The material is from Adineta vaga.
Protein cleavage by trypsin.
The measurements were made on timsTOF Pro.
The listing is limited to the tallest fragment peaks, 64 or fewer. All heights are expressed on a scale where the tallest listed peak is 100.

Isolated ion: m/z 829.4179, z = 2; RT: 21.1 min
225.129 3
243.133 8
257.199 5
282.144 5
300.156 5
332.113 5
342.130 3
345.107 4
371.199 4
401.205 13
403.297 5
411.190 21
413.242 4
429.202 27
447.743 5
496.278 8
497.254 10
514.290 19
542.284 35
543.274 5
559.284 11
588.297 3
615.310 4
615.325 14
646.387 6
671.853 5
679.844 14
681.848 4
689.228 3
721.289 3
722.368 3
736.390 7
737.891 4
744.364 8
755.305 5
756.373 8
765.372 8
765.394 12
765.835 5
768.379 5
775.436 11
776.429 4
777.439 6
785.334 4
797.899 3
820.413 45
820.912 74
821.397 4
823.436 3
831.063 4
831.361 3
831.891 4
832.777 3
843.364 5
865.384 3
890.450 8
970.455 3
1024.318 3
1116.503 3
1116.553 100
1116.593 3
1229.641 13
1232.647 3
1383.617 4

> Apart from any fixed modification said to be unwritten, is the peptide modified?
No, there is none to report.

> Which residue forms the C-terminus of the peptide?
K = lysine.

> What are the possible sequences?
EGLELPEDENEKKK (firm)

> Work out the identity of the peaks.
y3	403.297
y5	646.387
y6	775.436
y7	890.450
y9	1116.553
y10	1229.641
y10(2+)	615.325
y11(2+)	679.844
y12(2+)	736.390
b3	300.156
b4	429.202
b5	542.284
b7	768.379
b12	1383.617
b13(2+)	756.373
y2-H2O	257.199
b3-H2O	282.144
b4-H2O	411.190
b8-H2O	865.384
a4	401.205
a5	514.290
prec-H2O(2+)	820.413
prec-NH3(2+)	820.912
int. LE	243.133
int. PED	342.130
int. GLEL	413.242